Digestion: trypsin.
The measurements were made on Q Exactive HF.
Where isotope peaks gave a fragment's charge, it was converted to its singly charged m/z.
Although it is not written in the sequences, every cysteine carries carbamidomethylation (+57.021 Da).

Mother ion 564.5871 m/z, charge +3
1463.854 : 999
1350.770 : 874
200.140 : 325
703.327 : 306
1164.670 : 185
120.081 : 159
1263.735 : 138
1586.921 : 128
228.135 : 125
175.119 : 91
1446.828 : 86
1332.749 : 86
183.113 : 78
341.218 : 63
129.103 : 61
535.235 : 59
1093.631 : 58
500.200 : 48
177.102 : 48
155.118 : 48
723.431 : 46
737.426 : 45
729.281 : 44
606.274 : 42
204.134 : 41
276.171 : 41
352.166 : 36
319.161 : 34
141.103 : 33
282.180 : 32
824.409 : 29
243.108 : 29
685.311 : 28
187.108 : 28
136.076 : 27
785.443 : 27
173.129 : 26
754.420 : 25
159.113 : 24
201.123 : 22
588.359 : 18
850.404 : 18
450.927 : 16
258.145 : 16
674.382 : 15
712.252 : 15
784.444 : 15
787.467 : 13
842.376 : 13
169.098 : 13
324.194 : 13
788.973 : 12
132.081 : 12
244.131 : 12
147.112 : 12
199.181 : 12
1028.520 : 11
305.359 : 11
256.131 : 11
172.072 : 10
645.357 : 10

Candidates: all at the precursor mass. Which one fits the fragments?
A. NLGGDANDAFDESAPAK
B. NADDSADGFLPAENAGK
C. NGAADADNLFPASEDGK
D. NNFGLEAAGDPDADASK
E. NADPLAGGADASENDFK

Option C: NGAADADNLFPASEDGK. How many b and y ions does each candidate match? 2 for A, 2 for B, 12 for C, 4 for D and 1 for E.

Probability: 0.99
What each peak is: 120.081: F immonium, 129.103: y1-H2O, 147.112: y1, 172.072: b2, 187.108: y2-NH3, 204.134: y2, 243.108: b3, 319.161: y3, 352.166: y7++, 535.235: y5, 606.274: y6, 685.311: y7-H2O, 703.327: y7, 712.252: b8-NH3, 729.281: b8, 842.376: b9, 850.404: y8